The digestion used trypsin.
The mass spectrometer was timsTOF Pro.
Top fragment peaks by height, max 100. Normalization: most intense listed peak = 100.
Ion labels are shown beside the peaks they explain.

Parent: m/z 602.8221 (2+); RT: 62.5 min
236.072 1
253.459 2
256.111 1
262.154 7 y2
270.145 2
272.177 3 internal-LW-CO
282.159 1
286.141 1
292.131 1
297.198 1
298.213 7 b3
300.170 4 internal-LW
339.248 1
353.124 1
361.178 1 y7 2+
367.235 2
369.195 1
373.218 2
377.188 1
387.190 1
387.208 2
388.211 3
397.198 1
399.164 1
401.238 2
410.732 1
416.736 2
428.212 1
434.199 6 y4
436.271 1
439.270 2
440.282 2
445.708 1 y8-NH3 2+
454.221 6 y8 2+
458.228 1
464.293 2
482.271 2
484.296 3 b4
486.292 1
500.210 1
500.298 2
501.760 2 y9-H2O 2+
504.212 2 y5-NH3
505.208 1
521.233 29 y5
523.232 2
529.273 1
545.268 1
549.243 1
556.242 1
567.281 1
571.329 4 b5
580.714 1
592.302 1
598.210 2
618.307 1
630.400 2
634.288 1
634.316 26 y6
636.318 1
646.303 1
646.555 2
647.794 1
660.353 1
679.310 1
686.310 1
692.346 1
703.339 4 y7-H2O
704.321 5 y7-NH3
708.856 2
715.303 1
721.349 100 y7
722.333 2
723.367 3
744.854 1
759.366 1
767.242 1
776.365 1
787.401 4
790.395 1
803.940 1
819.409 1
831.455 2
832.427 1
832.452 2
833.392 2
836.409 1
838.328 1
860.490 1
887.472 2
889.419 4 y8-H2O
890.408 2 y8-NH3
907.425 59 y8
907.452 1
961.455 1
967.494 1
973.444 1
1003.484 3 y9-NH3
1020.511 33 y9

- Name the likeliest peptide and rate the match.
  AILWSLSGDSR
Posterior probability: 99%
Could also be: n/a